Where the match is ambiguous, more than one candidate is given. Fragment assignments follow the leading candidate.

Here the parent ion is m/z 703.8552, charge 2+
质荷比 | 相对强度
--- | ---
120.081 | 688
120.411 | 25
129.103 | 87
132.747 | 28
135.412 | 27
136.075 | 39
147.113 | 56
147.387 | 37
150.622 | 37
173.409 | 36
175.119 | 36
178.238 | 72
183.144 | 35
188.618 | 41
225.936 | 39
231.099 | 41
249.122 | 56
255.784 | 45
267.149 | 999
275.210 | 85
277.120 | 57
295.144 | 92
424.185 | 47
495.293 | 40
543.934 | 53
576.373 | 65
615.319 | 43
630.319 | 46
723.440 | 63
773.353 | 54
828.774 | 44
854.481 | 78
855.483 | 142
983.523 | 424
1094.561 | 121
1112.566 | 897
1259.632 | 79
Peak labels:
ion	m/z
y1 +K	147.113
y2 +K	275.210
y5 +STI	576.373
y6 +F	723.440
y7 +M	854.481
y8 +E	983.523
y9 +E	1112.566
y10 +F	1259.632
y10++	630.319
b2 +FF	295.144
b3 +E	424.185
y1-H2O	129.103
y9-H2O	1094.561
a2	267.149
internal-FE-CO	249.122
internal-FE	277.120
imm(F)	120.081
ID: FFEEMFSTIKK
Match confidence: 99%
Not ruled out: nothing close
Modifications: none
Theoretical neutral mass: 1405.6952 Da
Precursor error: +0.5 ppm
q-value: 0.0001
Protein match: DNA-directed RNA polymerase subunit (LOC113498815, A0A7E5W2L6)
Location: 1317-1327
Neutral mass: 1405.696 Da
Order not shown by the fragments: S7-I9

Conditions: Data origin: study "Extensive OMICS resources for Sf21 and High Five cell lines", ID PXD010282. The study's record names Spodoptera frugiperda and Trichoplusia ni. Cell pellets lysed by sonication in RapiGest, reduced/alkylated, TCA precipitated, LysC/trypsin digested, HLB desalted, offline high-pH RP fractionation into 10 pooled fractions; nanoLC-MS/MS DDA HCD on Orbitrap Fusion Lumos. Experimental condition: strain: High Five; material: cells; extract: tryptic peptides, high pH reversed-phase prefractionated; method: MaxQuant Andromeda peak list, HCD FTMS. Proteolytic enzyme: trypsin. Processing: isotope clusters collapsed and converted to charge 1; other peaks left as measured.